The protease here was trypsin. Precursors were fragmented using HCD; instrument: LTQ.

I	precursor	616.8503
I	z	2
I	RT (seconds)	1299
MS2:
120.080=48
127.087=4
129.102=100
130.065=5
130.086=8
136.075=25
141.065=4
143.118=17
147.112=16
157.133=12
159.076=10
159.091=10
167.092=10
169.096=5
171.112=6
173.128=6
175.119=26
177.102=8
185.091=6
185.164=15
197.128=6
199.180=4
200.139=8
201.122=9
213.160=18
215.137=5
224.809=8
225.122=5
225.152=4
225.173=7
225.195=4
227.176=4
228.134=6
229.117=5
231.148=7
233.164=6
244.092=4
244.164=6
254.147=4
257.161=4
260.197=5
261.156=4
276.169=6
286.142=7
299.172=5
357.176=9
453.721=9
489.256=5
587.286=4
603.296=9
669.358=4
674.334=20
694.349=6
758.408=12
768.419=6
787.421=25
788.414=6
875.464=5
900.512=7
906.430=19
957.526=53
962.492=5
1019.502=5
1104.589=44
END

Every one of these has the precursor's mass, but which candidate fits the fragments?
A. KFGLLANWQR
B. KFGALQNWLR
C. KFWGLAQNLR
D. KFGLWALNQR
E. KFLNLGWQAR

Best fit: A
A count of matched b and y ions gives 9 for A, 5 for B, 4 for C, 6 for D and 4 for E.

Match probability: 0.99
Peaks accounted for:
| m/z | ion |
|---|---|
| 957.526 | y8 |
| 120.080 | Imm-F |
| 1104.589 | y9 |
| 175.119 | y1 |
| 787.421 | y6 |
| 674.334 | y5 |
| 159.091 | Imm-W |
| 603.296 | y4 |
| 900.512 | y7 |
| 276.169 | b2 |
| 299.172 | int LAN |
| 489.256 | y3 |